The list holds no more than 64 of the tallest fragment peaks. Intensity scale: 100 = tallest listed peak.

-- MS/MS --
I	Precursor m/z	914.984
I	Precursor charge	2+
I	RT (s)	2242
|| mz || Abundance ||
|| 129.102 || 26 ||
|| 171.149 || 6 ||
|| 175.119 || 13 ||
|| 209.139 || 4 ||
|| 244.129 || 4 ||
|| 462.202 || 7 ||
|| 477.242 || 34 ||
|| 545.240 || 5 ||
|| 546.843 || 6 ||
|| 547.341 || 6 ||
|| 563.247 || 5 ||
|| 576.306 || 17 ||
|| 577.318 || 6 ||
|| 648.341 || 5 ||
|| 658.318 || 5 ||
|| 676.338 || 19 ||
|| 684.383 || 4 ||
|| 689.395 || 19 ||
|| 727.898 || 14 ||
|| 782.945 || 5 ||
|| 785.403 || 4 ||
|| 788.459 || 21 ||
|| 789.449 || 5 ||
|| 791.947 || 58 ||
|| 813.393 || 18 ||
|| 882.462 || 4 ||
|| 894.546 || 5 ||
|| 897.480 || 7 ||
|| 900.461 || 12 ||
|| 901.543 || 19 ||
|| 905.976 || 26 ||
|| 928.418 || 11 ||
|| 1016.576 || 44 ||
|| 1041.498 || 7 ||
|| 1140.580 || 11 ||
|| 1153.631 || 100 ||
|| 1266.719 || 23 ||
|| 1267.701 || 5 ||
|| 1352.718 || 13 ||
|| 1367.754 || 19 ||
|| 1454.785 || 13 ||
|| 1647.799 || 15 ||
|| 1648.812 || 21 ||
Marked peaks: 175.119 y1+, 477.242 y5+, 576.306 y6+, 689.395 y7+, 788.459 y8+, 901.543 y9+, 1266.719 y12+, 1367.754 y13+, 684.383 y13++, 1454.785 y14+, 727.898 y14++, 791.947 y15++, 462.202 b4+, 563.247 b5+, 928.418 b8+, 1041.498 b9+, 1140.580 b10+, 1352.718 b12+, 782.945 y15-H2O++, 545.240 b5-H2O+, 905.976 prec-H2O++, 244.129 int(DK)
Candidate: MDKSTVHEIVLVGGSTR
Confidence: confident, 99%
Lower-ranked matches: nothing close
Formula: C77H133N23O26S
Bond coverage: 10 of 16
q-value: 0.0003
Precursor neutral mass: 1827.953 Da

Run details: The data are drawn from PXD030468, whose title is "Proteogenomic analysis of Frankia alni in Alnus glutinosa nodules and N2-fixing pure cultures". Proteogenomic comparison of the nitrogen-fixing actinobacterium Frankia alni in symbiosis (Alnus glutinosa root nodules, 21 days after inoculation) with nitrogen-replete pure cultures grown on propionate and ammonium. Proteins were quantified by spectral counting to find those more or less abundant in nodules. Sample details: organism: Frankia alni; strain: ACN14a. Proteins were proteolysed with trypsin. Data were collected on Q Exactive HF.